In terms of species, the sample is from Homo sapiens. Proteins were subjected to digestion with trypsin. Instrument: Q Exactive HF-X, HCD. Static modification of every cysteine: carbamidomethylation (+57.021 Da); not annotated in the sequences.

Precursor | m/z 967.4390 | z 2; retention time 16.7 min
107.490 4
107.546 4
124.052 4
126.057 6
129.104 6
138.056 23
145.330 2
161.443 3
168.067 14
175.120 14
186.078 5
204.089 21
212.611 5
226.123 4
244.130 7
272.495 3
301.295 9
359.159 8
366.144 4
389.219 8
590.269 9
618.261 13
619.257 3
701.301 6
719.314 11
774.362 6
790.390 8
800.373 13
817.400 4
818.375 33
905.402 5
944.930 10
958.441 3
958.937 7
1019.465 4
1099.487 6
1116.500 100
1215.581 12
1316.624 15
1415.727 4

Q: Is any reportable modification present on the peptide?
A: Yes, the following: deamidation on N3.

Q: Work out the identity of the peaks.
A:
ion	m/z
y1+	175.120
b2-H2O+	226.123
b2+	244.130
b3+	359.159
y3+	389.219
a5+	590.269
b5+	618.261
b6-H2O+	701.301
b6+	719.314
b7-H2O+	800.373
b7+	818.375
y8+	905.402
p-H2O++	958.441
p-NH3++	958.937
y9+	1019.465
b10-NH3+	1099.487
b10+	1116.500
y11+	1215.581
y12+	1316.624

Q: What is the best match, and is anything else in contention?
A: KDN[Deamidated]CVTVPNSGQEDVDR (confidence 99%)

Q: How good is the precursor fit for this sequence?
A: The theoretical m/z is 967.4314, which gives an error of +7.8 ppm.

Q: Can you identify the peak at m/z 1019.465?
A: The peak at m/z 1019.465 is the ion y9+, which here means the last 9 residues (NSGQEDVDR), charge 1+.